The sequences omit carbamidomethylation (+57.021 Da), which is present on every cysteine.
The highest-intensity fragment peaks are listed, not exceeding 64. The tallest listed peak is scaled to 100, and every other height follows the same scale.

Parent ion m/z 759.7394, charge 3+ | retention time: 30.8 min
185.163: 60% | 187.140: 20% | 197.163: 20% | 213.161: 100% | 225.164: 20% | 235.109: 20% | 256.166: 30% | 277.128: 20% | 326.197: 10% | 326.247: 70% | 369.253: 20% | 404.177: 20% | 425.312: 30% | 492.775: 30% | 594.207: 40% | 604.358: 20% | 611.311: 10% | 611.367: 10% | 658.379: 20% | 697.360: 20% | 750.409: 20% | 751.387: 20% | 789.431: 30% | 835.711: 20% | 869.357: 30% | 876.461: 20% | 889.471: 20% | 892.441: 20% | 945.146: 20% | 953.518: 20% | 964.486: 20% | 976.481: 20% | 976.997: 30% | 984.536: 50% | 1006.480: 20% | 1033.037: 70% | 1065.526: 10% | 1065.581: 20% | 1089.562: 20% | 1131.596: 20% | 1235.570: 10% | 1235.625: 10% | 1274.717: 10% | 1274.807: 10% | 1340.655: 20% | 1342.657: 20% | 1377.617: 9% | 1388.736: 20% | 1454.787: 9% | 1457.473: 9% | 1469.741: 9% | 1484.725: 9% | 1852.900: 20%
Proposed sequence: VILVSFDDEKFPVDVQVAEK
Confidence in the match: highly likely
PTMs: none | Elemental formula: C105H165N23O33 | Backbone bonds with an ion: 7 of 19 | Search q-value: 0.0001
Peak labels:
984.536  y(9)
492.775  y(9)++
1131.596  y(10)
1388.736  y(12)
1852.900  y(16)
976.481  y(17)++
1033.037  y(18)++
1089.562  y(19)++
213.161  b(2)
326.247  b(3)
425.312  b(4)
889.471  b(8)
185.163  a(2)
235.109  internal SF

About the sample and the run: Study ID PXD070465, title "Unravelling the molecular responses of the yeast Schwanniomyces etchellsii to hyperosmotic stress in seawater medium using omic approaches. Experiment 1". Recorded for this sample: organism: Schwanniomyces etchellsii; strain: CECT 11406; material: yeast cells. Enzyme used for proteolysis: trypsin. Acquisition was done on TripleTOF 6600+.